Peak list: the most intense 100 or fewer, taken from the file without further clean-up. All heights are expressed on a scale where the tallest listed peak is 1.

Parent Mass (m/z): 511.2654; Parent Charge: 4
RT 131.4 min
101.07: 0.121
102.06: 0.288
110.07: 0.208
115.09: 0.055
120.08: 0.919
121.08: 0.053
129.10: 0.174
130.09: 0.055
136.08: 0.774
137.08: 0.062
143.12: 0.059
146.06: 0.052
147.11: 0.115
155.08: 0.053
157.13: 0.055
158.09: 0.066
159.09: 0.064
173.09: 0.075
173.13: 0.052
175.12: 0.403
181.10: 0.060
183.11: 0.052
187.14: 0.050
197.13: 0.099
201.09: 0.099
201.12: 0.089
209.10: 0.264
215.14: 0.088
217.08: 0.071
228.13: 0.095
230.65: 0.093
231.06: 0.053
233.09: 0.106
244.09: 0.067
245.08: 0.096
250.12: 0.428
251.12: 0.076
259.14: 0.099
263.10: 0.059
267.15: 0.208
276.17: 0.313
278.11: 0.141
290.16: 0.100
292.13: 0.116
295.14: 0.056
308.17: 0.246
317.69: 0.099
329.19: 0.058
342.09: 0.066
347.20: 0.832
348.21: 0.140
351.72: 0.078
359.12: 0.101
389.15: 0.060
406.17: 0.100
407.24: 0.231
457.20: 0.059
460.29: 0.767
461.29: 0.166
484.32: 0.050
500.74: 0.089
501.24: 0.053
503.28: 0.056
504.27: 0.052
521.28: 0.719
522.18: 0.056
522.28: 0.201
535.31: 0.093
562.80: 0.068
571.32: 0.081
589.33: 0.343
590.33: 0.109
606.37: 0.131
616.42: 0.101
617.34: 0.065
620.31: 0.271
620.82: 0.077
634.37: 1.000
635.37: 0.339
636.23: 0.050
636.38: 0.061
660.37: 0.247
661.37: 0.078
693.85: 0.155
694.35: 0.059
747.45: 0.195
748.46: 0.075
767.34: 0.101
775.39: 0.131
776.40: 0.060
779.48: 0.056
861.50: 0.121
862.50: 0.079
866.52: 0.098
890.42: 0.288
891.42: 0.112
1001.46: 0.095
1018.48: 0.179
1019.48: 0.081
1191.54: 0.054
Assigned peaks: y1 +R at 175.12, y2 +T at 276.17, y3 +A at 347.20, y4 +L at 460.29, y4^2 at 230.65, y5 +E at 589.33, y6 +A at 660.37, y7 +D at 775.39, y8 +D at 890.42, y9 +Q at 1018.48, b2 +HA at 209.10, b3 +V at 308.17, b4 +V at 407.24, b5 +N at 521.28, b6 +L at 634.37, b6^2 at 317.69, b7 +I at 747.45, b8 +N at 861.50, y1-NH3 at 158.09, y2-NH3 at 259.14, y3-H2O at 329.19, y5-H2O at 571.32, y9-NH3 at 1001.46, y9-H2O^2 at 500.74, b3-H2O at 290.16, b6-NH3 at 617.34, b9-NH3^2 at 504.27, a6 at 606.37, internal AT-H2O at 155.08, internal AT at 173.09, internal AE at 201.09, internal NL at 228.13, internal DD at 231.06, internal QD at 244.09, internal NY-CO at 250.12, internal NY at 278.11, internal YQ at 292.13, internal QDD at 359.12, internal NYQ at 406.17, internal YQDD at 522.18, Imm-Q at 101.07, Imm-E at 102.06, Imm-H at 110.07, Imm-Y at 136.08, Imm-Y iso1 at 137.08, internal NY-CO iso1 at 251.12, y3 iso1 at 348.21, y4 iso1 at 461.29, y9-H2O^2 iso1 at 501.24, b5 iso1 at 522.28, y5 iso1 at 590.33, b6 iso1 at 635.37, b6 iso2 at 636.38, y6 iso1 at 661.37, b7 iso1 at 748.46, y7 iso1 at 776.40, b8 iso1 at 862.50, y9 iso1 at 1019.48
Plausible peptides:
* HAVVNLINYQDDAELATR (secure, 99%)
Modifications: none; Explained intensity: 73%; Bonds covered: 16 of 17; Taxon: Homo sapiens; Order not fixed by the main ion series: H1-A2

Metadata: The sample was sourced from Homo sapiens. Experimental condition: material: colorectal tissue, microdissected cells (FFPE); clinical group: adenoma. Digestion enzyme: trypsin. The experiment used HCD for fragmentation.